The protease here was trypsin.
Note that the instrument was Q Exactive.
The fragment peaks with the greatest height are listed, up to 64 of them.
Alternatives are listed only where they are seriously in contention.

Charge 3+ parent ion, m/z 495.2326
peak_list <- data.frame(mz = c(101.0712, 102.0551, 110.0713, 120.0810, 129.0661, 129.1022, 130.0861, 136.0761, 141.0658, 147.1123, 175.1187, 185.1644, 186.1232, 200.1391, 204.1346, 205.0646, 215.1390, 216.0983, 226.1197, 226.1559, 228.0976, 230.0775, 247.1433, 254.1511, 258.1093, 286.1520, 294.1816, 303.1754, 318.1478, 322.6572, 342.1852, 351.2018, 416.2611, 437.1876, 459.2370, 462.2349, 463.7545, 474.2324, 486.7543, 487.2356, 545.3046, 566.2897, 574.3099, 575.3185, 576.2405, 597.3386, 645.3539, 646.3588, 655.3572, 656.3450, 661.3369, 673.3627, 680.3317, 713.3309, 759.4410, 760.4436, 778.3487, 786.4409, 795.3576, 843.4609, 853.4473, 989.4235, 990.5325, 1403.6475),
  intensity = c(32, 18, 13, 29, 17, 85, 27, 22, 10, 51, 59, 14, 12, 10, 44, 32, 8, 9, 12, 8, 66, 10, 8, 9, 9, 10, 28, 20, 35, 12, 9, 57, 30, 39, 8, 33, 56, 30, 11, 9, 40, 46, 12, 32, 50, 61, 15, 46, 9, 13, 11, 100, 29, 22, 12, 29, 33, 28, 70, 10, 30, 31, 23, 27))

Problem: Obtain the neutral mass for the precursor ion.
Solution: 1482.676 Da [(m/z − 1.00728) × 3].

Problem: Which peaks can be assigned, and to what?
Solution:
mz,ion
147.1123,y(1) +K
204.1346,y(2) +G
351.2018,y(3) +F
566.2897,y(5) +SQ
680.3317,y(6) +N
795.3576,y(7) +D
205.0646,b(2) +M[Oxidation]G
576.2405,b(5) +KNE
129.1022,y(1)-H2O
130.0861,y(1)-NH3
186.1232,y(2)-H2O
462.2349,y(4)-NH3
141.0658,b(2)-CH4SO
101.0712,Q immonium
102.0551,E immonium
120.0810,F immonium

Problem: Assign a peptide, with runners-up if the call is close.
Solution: M[Oxidation]GKNELDNSQFGK
Confidence: secure
Close rivals: none

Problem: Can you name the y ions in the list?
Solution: y1, y2, y3, y5, y6 and y7.